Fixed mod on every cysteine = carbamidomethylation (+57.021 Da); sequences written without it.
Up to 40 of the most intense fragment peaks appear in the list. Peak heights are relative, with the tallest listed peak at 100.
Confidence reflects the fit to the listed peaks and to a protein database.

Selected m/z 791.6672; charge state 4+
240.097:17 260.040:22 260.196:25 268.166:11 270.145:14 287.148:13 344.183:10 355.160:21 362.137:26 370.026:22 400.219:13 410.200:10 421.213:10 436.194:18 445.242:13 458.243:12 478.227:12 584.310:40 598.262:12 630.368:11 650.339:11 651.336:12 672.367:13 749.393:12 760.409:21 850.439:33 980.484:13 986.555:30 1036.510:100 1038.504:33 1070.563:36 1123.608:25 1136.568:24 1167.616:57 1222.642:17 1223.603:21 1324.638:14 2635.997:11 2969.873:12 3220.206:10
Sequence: QWSAPAKPVHPIQTAQQQPPAMVNISGGPK
Posterior probability: 0.60
Not ruled out: anything else 0.40
Fragment ions: y_12 at 1167.62; y_12++ at 584.31; y_11 at 1070.56; y_7 at 672.37; y_5 at 445.24; a_2 at 287.15; internal-MVNI at 458.24; internal-PAKPVH at 630.37

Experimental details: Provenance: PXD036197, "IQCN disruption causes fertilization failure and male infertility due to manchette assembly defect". Derived from Mus musculus. Experimental condition: strain: C57BL/6J; material: testis; time: 8 weeks of age; extract: calmodulin immunoprecipitation eluate. Peptides were produced with trypsin as the protease. Acquired on Q Exactive HF. Where isotope peaks gave a fragment's charge, it was converted to its singly charged m/z.